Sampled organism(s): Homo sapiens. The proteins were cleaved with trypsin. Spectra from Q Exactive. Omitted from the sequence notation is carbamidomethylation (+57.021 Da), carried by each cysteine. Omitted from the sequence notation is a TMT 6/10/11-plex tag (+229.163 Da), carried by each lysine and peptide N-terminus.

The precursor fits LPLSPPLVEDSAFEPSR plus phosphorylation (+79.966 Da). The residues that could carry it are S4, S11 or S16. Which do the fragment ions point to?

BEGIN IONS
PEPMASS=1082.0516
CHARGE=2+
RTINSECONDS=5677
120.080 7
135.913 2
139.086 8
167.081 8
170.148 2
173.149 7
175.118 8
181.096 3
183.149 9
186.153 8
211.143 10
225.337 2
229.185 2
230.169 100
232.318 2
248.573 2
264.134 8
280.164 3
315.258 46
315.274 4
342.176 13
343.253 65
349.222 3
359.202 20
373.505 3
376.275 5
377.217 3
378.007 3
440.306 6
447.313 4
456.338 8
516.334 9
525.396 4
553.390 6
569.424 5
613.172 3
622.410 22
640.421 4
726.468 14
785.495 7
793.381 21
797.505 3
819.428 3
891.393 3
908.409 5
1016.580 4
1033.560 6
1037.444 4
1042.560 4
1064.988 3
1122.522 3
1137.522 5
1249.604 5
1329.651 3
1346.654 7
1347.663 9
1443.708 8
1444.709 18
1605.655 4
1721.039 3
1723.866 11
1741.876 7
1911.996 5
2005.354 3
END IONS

The modified residue is S4: LPLS(ph)PPLVEDSAFEPSR. A fit to y7 at 793.381, y12 at 1346.654 and y13 at 1443.708 is obtained with S4 and not with S11. It is S4, and not S16, that fits y3 at 359.202, y7 at 793.381 and y13 at 1443.708.

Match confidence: secure, 99%
Annotation: 120.080 [immonium F], 175.118 [y1], 183.149 [internal-PL-CO], 211.143 [internal-PL], 230.169 [tag ion], 315.258 [a1], 342.176 [y3-NH3], 343.253 [b1], 359.202 [y3], 440.306 [b2], 525.396 [a3], 553.390 [b3], 622.410 [b4-H3PO4], 793.381 [y7], 908.409 [y8], 1037.444 [y9], 1249.604 [y11], 1346.654 [y12], 1347.663 [y12 M+1], 1443.708 [y13]